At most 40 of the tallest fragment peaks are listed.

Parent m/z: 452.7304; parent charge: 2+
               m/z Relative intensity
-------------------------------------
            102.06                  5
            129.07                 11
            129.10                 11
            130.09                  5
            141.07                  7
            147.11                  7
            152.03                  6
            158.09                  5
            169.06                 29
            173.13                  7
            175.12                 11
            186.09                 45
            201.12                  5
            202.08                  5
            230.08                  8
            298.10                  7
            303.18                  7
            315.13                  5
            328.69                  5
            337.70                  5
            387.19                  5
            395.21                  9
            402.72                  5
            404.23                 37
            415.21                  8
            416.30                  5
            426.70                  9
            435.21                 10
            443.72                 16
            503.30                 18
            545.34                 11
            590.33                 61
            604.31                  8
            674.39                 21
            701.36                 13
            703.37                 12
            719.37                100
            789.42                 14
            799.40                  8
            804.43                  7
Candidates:
1. GQESVTQR 99%
Calculated monoisotopic mass: 903.4410 Da
Mass error: +5.8 ppm
Bonds covered: 6 of 7
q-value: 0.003
Peptide ends: one end was not made by the enzyme
Residues whose order the peaks leave open: G1-Q2
Peak labels:
102.06 immonium E
158.09 a2
169.06 b2-NH3
173.13 int(VT-CO)
175.12 y1
186.09 b2
201.12 int(VT)
298.10 b3-NH3
303.18 y2
315.13 b3
404.23 y3
415.21 y7-H2O++
443.72 p-H2O++
503.30 y4
590.33 y5
701.36 y6-H2O
719.37 y6

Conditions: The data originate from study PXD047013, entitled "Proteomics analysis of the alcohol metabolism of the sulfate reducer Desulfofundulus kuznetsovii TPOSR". Organism(s): Desulfofundulus sp. TPOSR. Recorded for this sample: strain: TPOSR (DSM 110707); genome: GCF_011393055.1; material: cells; treatment: methanol (20 mM) as electron donor; time: mid-exponential phase. Proteins were subjected to digestion with trypsin. These are HCD spectra acquired on Orbitrap Exploris 480.